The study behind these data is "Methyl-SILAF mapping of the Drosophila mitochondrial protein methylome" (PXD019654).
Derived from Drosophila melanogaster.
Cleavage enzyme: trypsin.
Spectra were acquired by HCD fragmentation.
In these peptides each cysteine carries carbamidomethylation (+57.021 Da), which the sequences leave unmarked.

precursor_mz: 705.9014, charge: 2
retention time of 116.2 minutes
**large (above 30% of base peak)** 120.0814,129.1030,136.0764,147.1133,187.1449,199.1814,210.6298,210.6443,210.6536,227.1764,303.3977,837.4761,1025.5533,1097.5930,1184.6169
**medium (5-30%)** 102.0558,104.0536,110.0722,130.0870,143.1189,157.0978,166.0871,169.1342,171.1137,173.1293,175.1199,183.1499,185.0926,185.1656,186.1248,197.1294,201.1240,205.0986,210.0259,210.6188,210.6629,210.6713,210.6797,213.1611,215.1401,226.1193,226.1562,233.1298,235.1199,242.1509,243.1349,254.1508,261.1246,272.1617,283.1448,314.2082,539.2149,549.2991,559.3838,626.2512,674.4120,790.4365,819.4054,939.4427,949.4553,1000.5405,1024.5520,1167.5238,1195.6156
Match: IISPYYDSLLVK
Match probability: 99%
Alternatives: none
Molecular formula: C68H107N13O19
Calculated mass: 1409.7806 Da
Precursor error: +5.4 ppm
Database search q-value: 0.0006
Taxon: Drosophila melanogaster
Neutral mass: 1409.788 Da
Specificity: one end was not made by the enzyme
Fragment assignments: 147.1133 = y1; 559.3838 = y5; 674.4120 = y6; 837.4761 = y7; 1000.5405 = y8; 1097.5930 = y9; 549.2991 = y9 2+; 1184.6169 = y10; 227.1764 = b2; 314.2082 = b3; 939.4427 = b8; 129.1030 = y1-H2O; 130.0870 = y1-NH3; 199.1814 = a2; 539.2149 = internal PYYD; 626.2512 = internal PYYDS; 136.0764 = Imm-Y